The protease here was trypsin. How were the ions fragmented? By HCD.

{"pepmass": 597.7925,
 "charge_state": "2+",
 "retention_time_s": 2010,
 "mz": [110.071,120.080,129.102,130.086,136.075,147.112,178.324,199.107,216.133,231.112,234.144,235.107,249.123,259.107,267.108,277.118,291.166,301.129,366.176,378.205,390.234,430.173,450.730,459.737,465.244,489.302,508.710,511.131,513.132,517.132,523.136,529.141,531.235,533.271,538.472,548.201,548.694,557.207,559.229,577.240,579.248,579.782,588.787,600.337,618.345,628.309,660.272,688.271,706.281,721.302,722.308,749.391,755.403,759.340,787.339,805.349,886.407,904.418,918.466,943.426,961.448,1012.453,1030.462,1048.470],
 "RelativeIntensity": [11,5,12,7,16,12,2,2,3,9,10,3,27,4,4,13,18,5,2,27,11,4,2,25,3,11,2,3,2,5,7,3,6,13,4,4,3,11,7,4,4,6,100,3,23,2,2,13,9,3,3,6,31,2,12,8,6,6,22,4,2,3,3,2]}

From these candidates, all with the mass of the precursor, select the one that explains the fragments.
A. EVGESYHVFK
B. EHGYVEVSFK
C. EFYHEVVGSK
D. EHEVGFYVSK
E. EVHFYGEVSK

C: EFYHEVVGSK. Matched b and y ions per candidate: 3 for A, 4 for B, 18 for C, 6 for D and 6 for E.

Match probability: 99%
Fragment ions: imm(H) 110.071, imm(F) 120.080, y1-H2O 129.102, y1-NH3 130.086, imm(Y) 136.075, y1 147.112, y2-H2O 216.133, y2 234.144, a2 249.123, b2-H2O 259.107, HE internal 267.108, b2 277.118, y3 291.166, YH internal 301.129, HEV internal 366.176, y7^2 378.205, y4 390.234, YHE internal 430.173, y8-H2O^2 450.730, y8^2 459.737, HEVV internal 465.244, y5 489.302, y9^2 533.271, b4-H2O 559.229, b4 577.240, precursor-H2O^2 588.787, y6-H2O 600.337, y6 618.345, b5-H2O 688.271, b5 706.281, y7 755.403, b6-H2O 787.339, b6 805.349, b7-H2O 886.407, b7 904.418, y8 918.466, b8-H2O 943.426, b8 961.448, b9-H2O 1030.462, b9 1048.470